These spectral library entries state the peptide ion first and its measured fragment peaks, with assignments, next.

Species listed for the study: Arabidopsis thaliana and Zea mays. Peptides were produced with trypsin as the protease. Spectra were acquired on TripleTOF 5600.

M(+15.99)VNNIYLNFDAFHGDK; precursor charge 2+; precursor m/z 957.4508
155.126	25	?
200.157	16	?
212.069	26	?
217.105	20	?
219.121	72	a(2)
247.118	25	b(2)
297.163	37	?
328.124	25	?
338.148	25	?
356.173	21	AFH internal
361.174	36	?
374.194	20	?
413.190	20	AFHG internal
448.205	25	?
456.217	100	y(4)
456.244	31	?
475.194	30	b(4)
511.358	16	?
524.280	25	b(5)-CH4SO
549.219	15	?
568.251	35	?
585.291	16	y(5)-H2O
588.279	36	b(5)
635.236	16	?
674.313	20	y(6)
675.320	25	?
743.338	15	?
763.437	13	?
789.372	32	y(7)
839.423	21	?
847.400	16	b(7)-NH3
902.446	26	?
1008.479	21	?
1034.435	20	?
1050.454	35	y(9)
1163.551	42	y(10)
1164.509	11	?
1164.597	26	?
1326.609	51	y(11)
1327.552	30	?
1327.648	50	?
1553.754	10	y(13)
Estimated confidence: firm

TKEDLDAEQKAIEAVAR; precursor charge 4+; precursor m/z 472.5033
129.103	56	?
184.072	17	?
212.143	17	b(2)-H2O
230.143	29	b(2)
240.137	52	?
242.159	56	?
246.162	28	y(2)
254.158	17	?
272.174	17	?
323.190	22	?
339.167	18	?
345.238	57	y(3)
355.156	18	?
416.265	100	y(4)
422.227	18	?
439.233	23	?
454.224	56	?
474.237	34	b(4)
475.275	18	?
527.302	22	y(5)-H2O
545.287	22	?
545.319	89	y(5)
551.264	22	?
570.332	28	?
587.308	35	b(5)
603.313	22	?
615.295	31	b(11)^2
616.323	46	?
658.392	84	y(6)
668.307	41	?
681.352	22	?
700.363	22	?
702.338	35	b(6)
703.365	22	?
708.475	11	?
716.456	11	?
729.440	46	y(7)
736.428	11	?
756.457	11	?
824.440	17	?
841.444	11	?
857.548	28	y(8)
871.423	17	?
913.433	11	?
929.398	11	?
943.435	22	?
1000.463	17	?
1012.583	11	?
1025.637	22	?
1030.448	11	b(9)
1030.518	11	?
1185.663	50	y(11)
1300.673	29	y(12)
1509.362	11	?
Estimated confidence: firm

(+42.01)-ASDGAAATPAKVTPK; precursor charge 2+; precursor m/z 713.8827
129.104	15	y(1)-H2O
241.104	15	?
244.176	48	y(2)
260.095	62	?
297.201	25	?
298.104	19	b(3)-H2O
316.123	28	b(3)
355.140	23	b(4)-H2O
373.128	24	b(4)
373.143	96	?
374.151	16	?
444.170	53	b(5)
444.194	58	?
497.334	38	?
515.212	15	b(6)
516.204	15	?
537.050	9	?
556.318	9	y(12)^2
568.246	9	b(7)-H2O
574.275	10	?
586.250	14	b(7)
596.798	9	?
621.276	10	?
633.386	9	?
657.390	11	?
687.312	9	b(8)
704.867	14	prec-H2O^2
722.528	9	?
740.475	100	y(7)
746.410	9	?
811.478	9	?
841.528	44	y(8)
894.583	9	?
912.559	39	y(9)
965.589	19	y(10)-H2O
983.596	28	y(10)
984.640	14	?
1046.568	9	?
1055.629	9	?
1111.627	9	y(12)
1111.705	25	?
1183.595	15	b(13)
1233.716	9	?
1426.747	76	prec
Estimated confidence: firm